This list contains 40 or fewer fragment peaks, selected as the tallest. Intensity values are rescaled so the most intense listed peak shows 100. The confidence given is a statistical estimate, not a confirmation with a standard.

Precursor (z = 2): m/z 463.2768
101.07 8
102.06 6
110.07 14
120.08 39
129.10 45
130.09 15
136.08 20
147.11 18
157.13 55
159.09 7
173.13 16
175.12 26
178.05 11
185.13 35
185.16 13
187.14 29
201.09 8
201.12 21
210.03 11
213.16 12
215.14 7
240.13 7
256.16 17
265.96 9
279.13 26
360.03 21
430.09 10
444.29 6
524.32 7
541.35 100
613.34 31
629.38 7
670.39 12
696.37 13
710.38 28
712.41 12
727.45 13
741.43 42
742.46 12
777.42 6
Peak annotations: y1 at 175.12, y4 at 444.29, y5 at 541.35, y6 at 670.39, y7 at 741.43, b2 at 185.13, b3 at 256.16, y5-NH3 at 524.32, a2 at 157.13, immonium E at 102.06
Candidates, best first: {"ALAEPGLVR": "99%"}
Modifications: none
Chemical formula: C41H72N12O12
Mass error: -0.2 ppm
Matched intensity: 38%
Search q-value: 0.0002
Observed mass: 924.539 Da

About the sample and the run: Proteins were proteolysed with trypsin. Fragment peaks have been charge-reduced to 1+ wherever their charge could be determined.